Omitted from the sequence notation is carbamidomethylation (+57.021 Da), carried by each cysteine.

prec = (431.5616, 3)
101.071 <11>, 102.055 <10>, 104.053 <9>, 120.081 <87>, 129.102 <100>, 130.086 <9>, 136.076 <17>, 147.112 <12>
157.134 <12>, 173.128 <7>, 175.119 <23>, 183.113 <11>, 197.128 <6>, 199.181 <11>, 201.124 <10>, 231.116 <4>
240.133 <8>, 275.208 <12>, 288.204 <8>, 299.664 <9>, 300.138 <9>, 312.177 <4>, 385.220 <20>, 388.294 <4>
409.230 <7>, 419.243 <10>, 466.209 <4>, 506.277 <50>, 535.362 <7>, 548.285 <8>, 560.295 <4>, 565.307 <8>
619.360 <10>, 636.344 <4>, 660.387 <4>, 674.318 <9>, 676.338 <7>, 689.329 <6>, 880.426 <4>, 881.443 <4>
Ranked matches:
  VGKEEMLSMIR (prob. 0.99)
PTMs: none
Calculated monoisotopic mass: 1291.6628 Da
Protein: Uncharacterized protein (NEMVEDRAFT_v1g226879, A7S667)
Protein positions: 608-618
Species: Nematostella vectensis
Order taken from the database: V1-M6
Fragment annotation: 175.119 = y(1) +R, 288.204 = y(2) +I, 419.243 = y(3) +M, 506.277 = y(4) +S, 619.360 = y(5) +L, 674.318 = b(6), 129.102 = a(2), 102.055 = imm. E, 104.053 = imm. M

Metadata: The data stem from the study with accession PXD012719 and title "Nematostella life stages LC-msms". The sample was prepared from Nematostella vectensis. The proteins were cleaved with trypsin. MS used: Q Exactive. Fragment peaks have been charge-reduced to 1+ wherever their charge could be determined.